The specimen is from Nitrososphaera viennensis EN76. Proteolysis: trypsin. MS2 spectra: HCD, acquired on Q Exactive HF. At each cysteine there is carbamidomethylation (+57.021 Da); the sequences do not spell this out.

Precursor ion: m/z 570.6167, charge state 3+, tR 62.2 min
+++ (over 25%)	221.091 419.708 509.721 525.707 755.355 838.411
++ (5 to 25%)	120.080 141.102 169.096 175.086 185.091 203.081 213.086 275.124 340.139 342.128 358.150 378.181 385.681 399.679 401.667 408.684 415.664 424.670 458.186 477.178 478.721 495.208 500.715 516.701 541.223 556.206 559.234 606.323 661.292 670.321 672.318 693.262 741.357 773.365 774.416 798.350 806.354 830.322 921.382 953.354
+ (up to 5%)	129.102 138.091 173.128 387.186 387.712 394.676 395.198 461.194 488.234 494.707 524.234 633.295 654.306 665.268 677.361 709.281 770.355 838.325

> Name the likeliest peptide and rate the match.
PGSTDTITVPAFQM[Oxidation]TK
Estimated probability: 0.99

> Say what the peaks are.
- 120.080: immonium F
- 129.102: y1-H2O
- 387.712: y7-CH4SO²⁺
- 395.198: y3
- 419.708: y7²⁺
- 458.186: b5
- 541.223: b6-H2O
- 559.234: b6
- 606.323: y5-CH4SO
- 654.306: b7-H2O
- 670.321: y5
- 672.318: b7
- 677.361: y6-CH4SO
- 741.357: y6
- 755.355: b8-H2O
- 773.365: b8
- 774.416: y7-CH4SO
- 838.411: y7

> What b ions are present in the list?
b5, b6, b7 and b8.

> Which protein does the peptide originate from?
Uncharacterized protein (NVIE_016740, A0A060HS03), residues 631 to 646.

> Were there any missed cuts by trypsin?
Missed cleavages: none.